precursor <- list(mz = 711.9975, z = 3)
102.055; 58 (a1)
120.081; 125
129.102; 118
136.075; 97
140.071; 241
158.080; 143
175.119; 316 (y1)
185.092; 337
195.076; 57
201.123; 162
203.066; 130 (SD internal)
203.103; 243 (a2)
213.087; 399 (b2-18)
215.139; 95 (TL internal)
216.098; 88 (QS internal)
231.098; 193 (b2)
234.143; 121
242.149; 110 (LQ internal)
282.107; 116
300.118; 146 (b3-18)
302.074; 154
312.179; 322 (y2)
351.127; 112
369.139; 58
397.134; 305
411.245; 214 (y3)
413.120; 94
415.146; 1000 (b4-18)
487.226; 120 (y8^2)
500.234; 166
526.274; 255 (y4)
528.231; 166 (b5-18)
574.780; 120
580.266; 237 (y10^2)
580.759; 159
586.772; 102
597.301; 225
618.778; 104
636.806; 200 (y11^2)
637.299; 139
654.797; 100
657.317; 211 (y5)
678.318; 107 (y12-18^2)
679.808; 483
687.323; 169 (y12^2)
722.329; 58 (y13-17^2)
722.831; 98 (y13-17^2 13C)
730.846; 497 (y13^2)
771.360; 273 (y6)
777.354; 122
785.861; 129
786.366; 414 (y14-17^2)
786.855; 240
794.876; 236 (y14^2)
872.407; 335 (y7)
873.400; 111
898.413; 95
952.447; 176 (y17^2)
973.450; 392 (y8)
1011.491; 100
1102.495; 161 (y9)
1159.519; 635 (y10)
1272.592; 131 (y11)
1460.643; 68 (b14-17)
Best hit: ETSDLQSTLGETTNMDVHR
Est. probability: 99%
Explained intensity: 64% | Bonds covered: 15 of 18 | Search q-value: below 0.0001 | Order not shown by the fragments: E1-T2, S3-L5

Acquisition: The sample is from Arabidopsis thaliana. Sample details: strain: Columbia-0; genotype: wild type. Proteolysis was carried out with trypsin. Instrument and fragmentation method: Q Exactive HF, HCD.